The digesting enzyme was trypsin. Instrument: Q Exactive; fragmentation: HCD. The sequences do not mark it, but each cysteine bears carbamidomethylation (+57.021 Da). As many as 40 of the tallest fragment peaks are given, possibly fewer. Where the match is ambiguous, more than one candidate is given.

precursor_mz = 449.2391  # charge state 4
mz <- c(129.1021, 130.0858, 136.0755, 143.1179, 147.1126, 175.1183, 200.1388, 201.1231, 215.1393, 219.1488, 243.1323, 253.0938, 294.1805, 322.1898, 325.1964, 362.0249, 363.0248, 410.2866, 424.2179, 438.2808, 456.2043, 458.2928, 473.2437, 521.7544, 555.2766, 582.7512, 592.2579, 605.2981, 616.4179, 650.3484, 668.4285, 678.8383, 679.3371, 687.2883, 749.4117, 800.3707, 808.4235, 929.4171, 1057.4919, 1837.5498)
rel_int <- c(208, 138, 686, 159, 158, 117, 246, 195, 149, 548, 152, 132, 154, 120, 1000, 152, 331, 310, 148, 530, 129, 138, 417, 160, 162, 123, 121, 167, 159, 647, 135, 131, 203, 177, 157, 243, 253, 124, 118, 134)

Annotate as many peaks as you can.
147.1126 -> y1 | 424.2179 -> y3 | 808.4235 -> y7 | 473.2437 -> y8++ | 605.2981 -> y10++ | 678.8383 -> y11++ | 325.1964 -> b3 | 438.2808 -> b4 | 129.1021 -> y1-H2O | 130.0858 -> y1-NH3 | 410.2866 -> a4 | 136.0755 -> imm Y | 679.3371 -> y11++ 13C

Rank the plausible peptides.
RPAIFTYHDVGLNYK (99%)

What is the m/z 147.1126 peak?
At m/z 147.1126: y1, corresponding to the last residue (K), charge 1+.

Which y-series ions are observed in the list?
y1, y3, y7, y8, y10 and y11.

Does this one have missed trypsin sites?
No, none.